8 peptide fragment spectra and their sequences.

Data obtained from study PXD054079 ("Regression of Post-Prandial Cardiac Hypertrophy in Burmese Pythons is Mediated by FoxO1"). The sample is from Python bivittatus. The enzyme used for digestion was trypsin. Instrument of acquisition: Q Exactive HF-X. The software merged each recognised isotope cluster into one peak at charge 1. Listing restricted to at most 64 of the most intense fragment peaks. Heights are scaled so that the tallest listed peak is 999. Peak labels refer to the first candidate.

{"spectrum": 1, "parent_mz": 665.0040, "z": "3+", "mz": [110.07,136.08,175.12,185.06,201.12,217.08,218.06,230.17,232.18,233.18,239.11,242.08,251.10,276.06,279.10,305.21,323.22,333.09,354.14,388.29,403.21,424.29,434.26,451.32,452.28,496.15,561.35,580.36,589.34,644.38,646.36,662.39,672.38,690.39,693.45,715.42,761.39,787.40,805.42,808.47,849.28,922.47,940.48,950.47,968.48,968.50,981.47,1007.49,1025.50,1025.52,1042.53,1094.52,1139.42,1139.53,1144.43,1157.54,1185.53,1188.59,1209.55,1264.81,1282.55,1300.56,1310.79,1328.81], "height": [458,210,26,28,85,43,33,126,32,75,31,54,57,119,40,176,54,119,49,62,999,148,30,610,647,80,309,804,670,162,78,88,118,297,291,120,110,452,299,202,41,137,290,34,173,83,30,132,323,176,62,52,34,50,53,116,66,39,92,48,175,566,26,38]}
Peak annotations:
  451.32 y1 +K[TMTpro]
  580.36 y2 +E
  693.45 y3 +I
  808.47 y4 +D
  968.50 y5 +C[Carbamidomethyl]
  1025.52 y6 +G
  1188.59 y7 +Y
  452.28 b1 +[TMTpro]-F
  589.34 b2 +H
  690.39 b3 +T
  805.42 b4 +D
  403.21 b4^2
  968.48 b5 +Y
  1025.50 b6 +G
  1185.53 b7 +C[Carbamidomethyl]
  1300.56 b8 +D
  672.38 b3-H2O
  787.40 b4-H2O
  950.47 b5-H2O
  1007.49 b6-H2O
  1282.55 b8-H2O
  424.29 a1
  561.35 a2
  662.39 a3
  940.48 a5
  1157.54 a7
  217.08 int TD
  218.06 int GC[Carbamidomethyl]
  239.11 int HT
  251.10 int DY-CO
  276.06 int C[Carbamidomethyl]D
  279.10 int DY
  333.09 int GC[Carbamidomethyl]D
  354.14 int HTD
  496.15 int DYGC[Carbamidomethyl]
  110.07 imm H
  136.08 imm Y
  305.21 intact tag
ID: [TMTpro]-FHTDYGC[Carbamidomethyl]DIEK[TMTpro]
How sure: 0.99
Next best: none found
Stretches of unproven order: none

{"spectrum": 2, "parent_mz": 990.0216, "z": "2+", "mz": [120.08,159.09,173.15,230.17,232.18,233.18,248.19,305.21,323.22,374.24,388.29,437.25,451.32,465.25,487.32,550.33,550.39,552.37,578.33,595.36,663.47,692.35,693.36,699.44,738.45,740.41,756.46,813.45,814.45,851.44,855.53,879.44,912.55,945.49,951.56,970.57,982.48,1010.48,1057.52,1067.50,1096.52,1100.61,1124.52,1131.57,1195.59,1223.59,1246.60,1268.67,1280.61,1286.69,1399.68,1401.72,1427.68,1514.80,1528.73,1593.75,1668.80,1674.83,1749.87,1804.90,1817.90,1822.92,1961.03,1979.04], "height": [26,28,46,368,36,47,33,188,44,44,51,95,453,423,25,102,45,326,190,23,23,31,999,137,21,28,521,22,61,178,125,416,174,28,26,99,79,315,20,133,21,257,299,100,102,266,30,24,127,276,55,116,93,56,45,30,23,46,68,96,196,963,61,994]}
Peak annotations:
  451.32 y1 +K[TMTpro]
  552.37 y2 +T
  699.44 y3 +F
  756.46 y4 +G
  855.53 y5 +V
  912.55 y6 +G
  1100.61 y8 +MG
  1286.69 y9 +W
  1401.72 y10 +D
  1514.80 y11 +I
  465.25 b1 +[TMTpro]-C[Carbamidomethyl]
  578.33 b2 +I
  693.36 b3 +D
  879.44 b4 +W
  1010.48 b5 +M
  1067.50 b6 +G
  1124.52 b7 +G
  1223.59 b8 +V
  1280.61 b9 +G
  1427.68 b10 +F
  1528.73 b11 +T
  738.45 y4-H2O
  951.56 y7-H2O
  1268.67 y9-H2O
  692.35 y10-H2O^2
  437.25 a1
  550.33 a2
  851.44 a4
  982.48 a5
  1096.52 a7
  1195.59 a8
  1399.68 a10
  1979.04 precursor
  120.08 imm F
  159.09 imm W
  305.21 intact tag
ID: [TMTpro]-C[Carbamidomethyl]IDWMGGVGFTK[TMTpro]
How sure: 0.99
Next best: none found
Stretches of unproven order: none

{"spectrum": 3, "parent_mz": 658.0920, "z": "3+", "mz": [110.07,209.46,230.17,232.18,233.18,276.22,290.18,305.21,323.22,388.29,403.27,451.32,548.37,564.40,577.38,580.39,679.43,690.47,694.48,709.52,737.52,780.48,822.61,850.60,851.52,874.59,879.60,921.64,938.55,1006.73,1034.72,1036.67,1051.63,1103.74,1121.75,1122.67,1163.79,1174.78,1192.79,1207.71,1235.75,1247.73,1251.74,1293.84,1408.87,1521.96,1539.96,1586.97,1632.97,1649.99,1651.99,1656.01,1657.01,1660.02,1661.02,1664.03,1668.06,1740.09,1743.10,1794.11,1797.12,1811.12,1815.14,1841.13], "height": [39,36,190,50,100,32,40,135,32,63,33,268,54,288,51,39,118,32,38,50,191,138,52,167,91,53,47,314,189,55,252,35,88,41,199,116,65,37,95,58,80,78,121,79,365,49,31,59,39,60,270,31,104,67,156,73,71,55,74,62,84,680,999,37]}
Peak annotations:
  451.32 y1 +K[TMTpro]
  564.40 y2 +L
  679.43 y3 +D
  780.48 y4 +T
  851.52 y5 +A
  938.55 y6 +S
  1051.63 y7 +L
  1122.67 y8 +A
  1235.75 y9 +I
  737.52 b1 +[TMTpro]-K[TMTpro]
  850.60 b2 +I
  921.64 b3 +A
  1034.72 b4 +L
  1121.75 b5 +S
  1192.79 b6 +A
  1293.84 b7 +T
  1408.87 b8 +D
  1521.96 b9 +L
  1103.74 b5-H2O
  1174.78 b6-H2O
  709.52 a1
  822.61 a2
  1006.73 a4
  305.21 intact tag
ID: [TMTpro]-K[TMTpro]IALSATDLK[TMTpro]
How sure: 0.99
Next best: none found
Stretches of unproven order: none

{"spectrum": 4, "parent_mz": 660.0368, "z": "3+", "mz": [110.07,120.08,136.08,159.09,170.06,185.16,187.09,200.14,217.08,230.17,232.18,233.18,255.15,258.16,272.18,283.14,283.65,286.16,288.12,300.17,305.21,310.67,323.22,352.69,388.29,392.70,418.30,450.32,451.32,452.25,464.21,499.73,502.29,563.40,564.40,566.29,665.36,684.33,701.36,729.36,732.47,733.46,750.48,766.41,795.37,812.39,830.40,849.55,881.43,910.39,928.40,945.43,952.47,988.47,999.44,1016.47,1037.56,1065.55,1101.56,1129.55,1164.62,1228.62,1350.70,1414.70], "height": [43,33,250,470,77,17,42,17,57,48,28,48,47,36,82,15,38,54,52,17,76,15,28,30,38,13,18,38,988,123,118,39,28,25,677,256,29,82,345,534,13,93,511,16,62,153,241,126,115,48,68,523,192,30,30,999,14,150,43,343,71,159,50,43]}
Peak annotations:
  451.32 y1 +K[TMTpro]
  564.40 y2 +L
  750.48 y3 +W
  849.55 y4 +V
  452.25 b1 +[TMTpro]-M[Oxidation]
  566.29 b2 +N
  729.36 b3 +Y
  830.40 b4 +T
  945.43 b5 +D
  1016.47 b6 +A
  1129.55 b7 +L
  1228.62 b8 +V
  1414.70 b9 +W
  732.47 y3-H2O
  733.46 y3-NH3
  502.29 b2-CH4SO
  665.36 b3-CH4SO
  766.41 b4-CH4SO
  812.39 b4-H2O
  881.43 b5-CH4SO
  928.40 b5-NH3
  952.47 b6-CH4SO
  999.44 b6-NH3
  1065.55 b7-CH4SO
  1164.62 b8-CH4SO
  1350.70 b9-CH4SO
  701.36 a3
  988.47 a6
  1101.56 a7
  217.08 int TD
  258.16 int VW-CO
  272.18 int WL-CO
  286.16 int VW
  288.12 int TDA
  300.17 int WL
  136.08 imm Y
  159.09 imm W
  305.21 intact tag
ID: [TMTpro]-M[Oxidation]NYTDALVWLK[TMTpro]
How sure: 0.99
Next best: none found
Stretches of unproven order: none

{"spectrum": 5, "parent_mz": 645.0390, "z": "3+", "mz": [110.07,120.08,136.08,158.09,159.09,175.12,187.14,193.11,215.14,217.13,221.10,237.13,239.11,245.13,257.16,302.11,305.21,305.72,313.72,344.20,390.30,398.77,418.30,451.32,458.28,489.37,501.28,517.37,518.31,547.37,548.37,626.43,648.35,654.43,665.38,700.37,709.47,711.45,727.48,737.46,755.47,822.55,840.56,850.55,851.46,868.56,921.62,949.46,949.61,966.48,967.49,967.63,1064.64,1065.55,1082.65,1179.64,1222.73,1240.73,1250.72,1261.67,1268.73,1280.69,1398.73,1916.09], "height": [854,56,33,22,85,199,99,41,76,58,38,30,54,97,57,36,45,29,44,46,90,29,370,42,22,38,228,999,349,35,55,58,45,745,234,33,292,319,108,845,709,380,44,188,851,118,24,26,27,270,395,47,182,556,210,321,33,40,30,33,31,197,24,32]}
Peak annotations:
  175.12 y1 +R
  518.31 y4 +PFV
  665.38 y5 +F
  851.46 y6 +W
  966.48 y7 +D
  1065.55 y8 +V
  418.30 b1 +[TMTpro]-I
  517.37 b2 +V
  654.43 b3 +H
  755.47 b4 +T
  868.56 b5 +L
  967.63 b6 +V
  1082.65 b7 +D
  1268.73 b8 +W
  158.09 y1-NH3
  257.16 y2-NH3
  501.28 y4-NH3
  648.35 y5-NH3
  949.46 y7-NH3
  1261.67 y10-H2O
  1398.73 y11-H2O
  700.37 y11-NH3^2
  737.46 b4-H2O
  850.55 b5-H2O
  949.61 b6-H2O
  1064.64 b7-H2O
  1250.72 b8-H2O
  390.30 a1
  489.37 a2
  626.43 a3
  727.48 a4
  840.56 a5
  1240.73 a8
  187.14 int TL-CO
  215.14 int TL
  217.13 int FP-CO
  221.10 int HT-H2O
  237.13 int VH
  239.11 int HT
  245.13 int FP
  302.11 int DW
  344.20 int PFV
  110.07 imm H
  120.08 imm F
  159.09 imm W
  305.21 intact tag
ID: [TMTpro]-IVHTLVDWFPFVR
How sure: 0.99
Next best: none found
Stretches of unproven order: P10-V12

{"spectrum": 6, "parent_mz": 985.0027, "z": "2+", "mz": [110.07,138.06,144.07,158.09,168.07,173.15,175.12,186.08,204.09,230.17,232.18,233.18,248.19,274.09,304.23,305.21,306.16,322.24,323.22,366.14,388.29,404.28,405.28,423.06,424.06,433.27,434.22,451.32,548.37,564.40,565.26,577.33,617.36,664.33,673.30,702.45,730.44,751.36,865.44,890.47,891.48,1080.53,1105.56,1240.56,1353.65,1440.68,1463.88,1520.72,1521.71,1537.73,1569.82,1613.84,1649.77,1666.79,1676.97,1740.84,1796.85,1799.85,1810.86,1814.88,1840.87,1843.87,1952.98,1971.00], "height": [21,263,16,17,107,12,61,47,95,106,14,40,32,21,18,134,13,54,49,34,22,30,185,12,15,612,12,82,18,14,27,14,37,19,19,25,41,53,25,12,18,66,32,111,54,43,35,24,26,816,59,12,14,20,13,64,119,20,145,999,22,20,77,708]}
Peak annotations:
  175.12 y1 +R
  306.16 y2 +M
  434.22 y3 +Q
  565.26 y4 +M
  664.33 y5 +V
  751.36 y6 +S
  433.27 b1 +[TMTpro]-Q
  617.36 b3 +PS
  730.44 b4 +L
  890.47 b5 +C[Carbamidomethyl]
  1105.56 b7 +SQ
  158.09 y1-NH3
  405.28 a1
  702.45 a4
  305.21 intact tag
ID: [TMTpro]-QPSLC[Carbamidomethyl]SQLSVMQMR
How sure: 0.99
Next best: none found
Stretches of unproven order: P2-S3, S6-Q7

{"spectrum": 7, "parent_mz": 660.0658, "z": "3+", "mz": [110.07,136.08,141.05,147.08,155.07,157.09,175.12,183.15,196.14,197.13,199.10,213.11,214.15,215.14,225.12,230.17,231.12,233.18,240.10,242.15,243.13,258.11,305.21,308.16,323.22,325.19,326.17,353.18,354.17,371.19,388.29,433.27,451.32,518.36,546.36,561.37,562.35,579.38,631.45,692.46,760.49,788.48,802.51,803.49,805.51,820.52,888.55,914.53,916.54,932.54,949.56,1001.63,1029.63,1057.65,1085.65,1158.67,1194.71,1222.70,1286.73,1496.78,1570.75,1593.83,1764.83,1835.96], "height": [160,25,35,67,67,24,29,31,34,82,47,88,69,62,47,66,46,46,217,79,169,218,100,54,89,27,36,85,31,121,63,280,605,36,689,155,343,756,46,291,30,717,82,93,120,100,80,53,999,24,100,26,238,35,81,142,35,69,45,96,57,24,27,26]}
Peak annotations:
  451.32 y1 +K[TMTpro]
  579.38 y2 +Q
  692.46 y3 +I
  820.52 y4 +Q
  949.56 y5 +E
  433.27 b1 +[TMTpro]-Q
  546.36 b2 +L
  788.48 b4 +LE
  916.54 b5 +Q
  1029.63 b6 +I
  1158.67 b7 +E
  1286.73 b8 +Q
  561.37 y2-H2O
  562.35 y2-NH3
  802.51 y4-H2O
  803.49 y4-NH3
  932.54 y5-NH3
  518.36 a2
  631.45 a3
  760.49 a4
  888.55 a5
  1001.63 a6
  214.15 int QI-CO
  215.14 int LE-CO
  225.12 int LE-H2O
  240.10 int EQ-H2O
  242.15 int QI
  243.13 int LE
  258.11 int EQ
  353.18 int LEQ-H2O
  371.19 int LEQ
  305.21 intact tag
ID: [TMTpro]-QLLEQIEQIQK[TMTpro]
How sure: 0.99
Next best: none found
Stretches of unproven order: L3-E4

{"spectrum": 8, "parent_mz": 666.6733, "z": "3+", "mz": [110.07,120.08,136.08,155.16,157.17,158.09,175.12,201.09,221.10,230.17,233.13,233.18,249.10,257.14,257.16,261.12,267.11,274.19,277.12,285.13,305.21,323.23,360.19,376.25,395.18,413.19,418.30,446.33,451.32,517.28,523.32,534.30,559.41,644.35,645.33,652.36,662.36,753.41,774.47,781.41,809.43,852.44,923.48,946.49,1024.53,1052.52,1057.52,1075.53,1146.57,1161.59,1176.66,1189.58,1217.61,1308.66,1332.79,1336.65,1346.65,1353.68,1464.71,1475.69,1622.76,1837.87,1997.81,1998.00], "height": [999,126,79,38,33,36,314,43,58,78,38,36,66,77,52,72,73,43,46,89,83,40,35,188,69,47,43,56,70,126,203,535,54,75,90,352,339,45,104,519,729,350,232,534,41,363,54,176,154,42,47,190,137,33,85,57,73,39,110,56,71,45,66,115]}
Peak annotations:
  175.12 y1 +R
  274.19 y2 +V
  534.30 y4 +PY
  662.36 y5 +Q
  809.43 y6 +F
  946.49 y7 +H
  1075.53 y8 +E
  1146.57 y9 +A
  1217.61 y10 +A
  1346.65 y11 +E
  1475.69 y12 +E
  1622.76 y13 +F
  376.25 b1 +[TMTpro]-A
  523.32 b2 +F
  652.36 b3 +E
  781.41 b4 +E
  852.44 b5 +A
  923.48 b6 +A
  1052.52 b7 +E
  1189.58 b8 +H
  1336.65 b9 +F
  1464.71 b10 +Q
  158.09 y1-NH3
  257.16 y2-NH3
  517.28 y4-NH3
  645.33 y5-NH3
  1057.52 y8-H2O
  753.41 a4
  1024.53 a7
  1161.59 a8
  1308.66 a9
  1998.00 precursor
  201.09 int EA
  233.13 int PY-CO
  249.10 int EH-H2O
  257.14 int HF-CO
  261.12 int PY
  267.11 int EH
  277.12 int FE
  285.13 int HF
  360.19 int PYV
  413.19 int HFQ
  110.07 imm H
  120.08 imm F
  136.08 imm Y
  305.21 intact tag
ID: [TMTpro]-AFEEAAEHFQPYVR
How sure: 0.99
Next best: none found
Stretches of unproven order: P11-Y12